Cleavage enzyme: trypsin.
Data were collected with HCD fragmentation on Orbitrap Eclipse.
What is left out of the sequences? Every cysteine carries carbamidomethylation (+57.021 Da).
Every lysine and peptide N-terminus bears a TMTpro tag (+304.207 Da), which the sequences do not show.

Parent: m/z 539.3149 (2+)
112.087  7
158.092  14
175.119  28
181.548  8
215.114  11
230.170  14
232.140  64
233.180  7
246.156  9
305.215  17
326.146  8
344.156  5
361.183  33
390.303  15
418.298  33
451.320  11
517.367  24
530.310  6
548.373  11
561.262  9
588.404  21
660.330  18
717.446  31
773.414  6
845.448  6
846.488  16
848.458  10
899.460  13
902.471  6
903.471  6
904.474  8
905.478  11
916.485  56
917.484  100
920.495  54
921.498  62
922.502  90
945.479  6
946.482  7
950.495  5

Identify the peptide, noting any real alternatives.
IVAEEGR
Reliability: 99%

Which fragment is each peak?
112.09 → imm(R-NH3)
158.09 → y1-NH3
175.12 → y1
215.11 → y2-NH3
232.14 → y2
305.22 → whole tag
344.16 → y3-NH3
361.18 → y3
390.30 → a1
418.30 → b1
517.37 → b2
530.31 → parent-H2O^2
561.26 → y5
588.40 → b3
660.33 → y6
717.45 → b4
846.49 → b5

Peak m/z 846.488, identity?
The ion b5 gives the peak at m/z 846.488; it corresponds to the first 5 residues (IVAEE), charge 1+.

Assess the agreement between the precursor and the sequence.
Using the theoretical m/z of 539.3148, one obtains an error of +0.2 ppm.

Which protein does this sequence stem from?
S phase cyclin A-associated protein in the ER (Scaper, F8VQ70), residues 17 to 23.